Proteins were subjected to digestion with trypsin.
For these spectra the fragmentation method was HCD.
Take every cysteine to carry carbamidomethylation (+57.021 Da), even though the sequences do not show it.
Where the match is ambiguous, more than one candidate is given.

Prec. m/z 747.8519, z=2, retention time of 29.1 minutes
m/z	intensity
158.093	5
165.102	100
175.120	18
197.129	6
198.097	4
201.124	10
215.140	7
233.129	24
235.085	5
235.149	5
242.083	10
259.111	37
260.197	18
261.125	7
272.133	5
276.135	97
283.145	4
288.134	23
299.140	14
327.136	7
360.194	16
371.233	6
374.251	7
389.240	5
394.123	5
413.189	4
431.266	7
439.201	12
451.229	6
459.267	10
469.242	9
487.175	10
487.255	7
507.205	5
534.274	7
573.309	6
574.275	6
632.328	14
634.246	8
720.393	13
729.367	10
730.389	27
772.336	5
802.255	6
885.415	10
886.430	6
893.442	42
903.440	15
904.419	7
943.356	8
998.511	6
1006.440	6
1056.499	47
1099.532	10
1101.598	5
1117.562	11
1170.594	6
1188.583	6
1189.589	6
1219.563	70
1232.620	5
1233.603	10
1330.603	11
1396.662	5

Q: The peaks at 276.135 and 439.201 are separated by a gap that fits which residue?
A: The step is 163.066; tyrosine (Y) has residue mass 163.063 and matches it.

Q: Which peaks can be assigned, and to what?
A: b2-NH3 (259.111), y2 (260.197), b2 (276.135), y3-H2O (371.233), y3 (389.240), b3 (439.201), y5 (632.328), y7 (893.442), y8 (1056.499), y9 (1219.563), y10-NH3 (1330.603)

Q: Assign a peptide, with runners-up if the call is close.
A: FQYYFNNEEIK
Assignment confidence: near certain

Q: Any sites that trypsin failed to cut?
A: Zero.